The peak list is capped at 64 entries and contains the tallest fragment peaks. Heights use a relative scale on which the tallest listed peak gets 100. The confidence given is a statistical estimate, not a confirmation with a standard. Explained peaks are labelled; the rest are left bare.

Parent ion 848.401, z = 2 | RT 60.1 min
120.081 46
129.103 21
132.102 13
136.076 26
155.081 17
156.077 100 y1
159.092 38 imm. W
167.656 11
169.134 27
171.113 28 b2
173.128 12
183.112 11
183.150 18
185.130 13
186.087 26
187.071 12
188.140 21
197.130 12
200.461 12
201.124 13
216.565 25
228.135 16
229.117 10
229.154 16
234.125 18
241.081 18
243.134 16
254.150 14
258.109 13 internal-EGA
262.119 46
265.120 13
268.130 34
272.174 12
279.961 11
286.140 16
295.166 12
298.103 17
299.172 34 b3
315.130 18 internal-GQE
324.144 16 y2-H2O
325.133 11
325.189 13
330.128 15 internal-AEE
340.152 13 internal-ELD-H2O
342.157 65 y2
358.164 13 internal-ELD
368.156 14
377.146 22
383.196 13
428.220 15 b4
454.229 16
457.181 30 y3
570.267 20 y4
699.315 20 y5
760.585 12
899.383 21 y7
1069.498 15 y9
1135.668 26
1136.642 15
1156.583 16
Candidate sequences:
- LGQEGAAGLAEELDWH | 99%
PTMs: none; Calculated mass: 1694.7900 Da; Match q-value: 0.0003; Order not shown by the fragments: L1-G2, G5-A7, G8-L9, A10-E11

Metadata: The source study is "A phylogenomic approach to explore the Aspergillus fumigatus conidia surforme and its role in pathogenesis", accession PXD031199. Experimental condition: material: conidial surface peptides (trypsin shaving); medium: potato dextrose agar. The proteins had been digested by trypsin. The mass spectrometer used for acquisition was Q Exactive HF.